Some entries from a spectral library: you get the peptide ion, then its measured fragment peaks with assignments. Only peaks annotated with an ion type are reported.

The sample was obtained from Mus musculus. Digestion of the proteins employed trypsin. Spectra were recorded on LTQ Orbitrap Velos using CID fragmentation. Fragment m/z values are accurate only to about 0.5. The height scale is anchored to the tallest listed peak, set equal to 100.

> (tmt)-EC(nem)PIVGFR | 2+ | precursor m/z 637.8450
331.21;15% "a1" / 359.17;36% "b1" / 362.18;21% "y3-NH3" / 461.29;17% "y4-NH3" / 559.15;15% "a2" / 587.28;39% "b2" / 628.70;31% "p-H2O 2+" / 688.39;44% "y6"
797.50;74% "b4" / 798.57;14% "b4 iso1" / 896.42;100% "b5" / 897.43;15% "b5 iso1" / 916.41;62% "y7" / 953.48;66% "b6" / 1072.58;16% "a7" / 1100.51;50% "b7"
Probability: 0.99

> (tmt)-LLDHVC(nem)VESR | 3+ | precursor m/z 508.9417
262.16;21% "y2" / 354.79;100% "b4 2+" / 391.24;6% "y3" / 404.22;23% "b5 2+" / 409.17;9% "y6 2+" / 477.85;16% "y7 2+" / 490.11;40% "y4" / 491.26;8% "y4 iso1"
502.97;51% "p-H2O 3+" / 518.28;14% "b6 2+" / 567.85;6% "b7 2+" / 571.35;51% "b3" / 572.32;6% "b3 iso1" / 632.33;43% "b8 2+" / 690.42;7% "b4-H2O" / 708.35;36% "b4"
709.35;5% "b4 iso1" / 718.26;95% "y5" / 719.25;16% "y5 iso1" / 817.37;26% "y6" / 818.36;5% "y6 iso1"
Probability: 0.99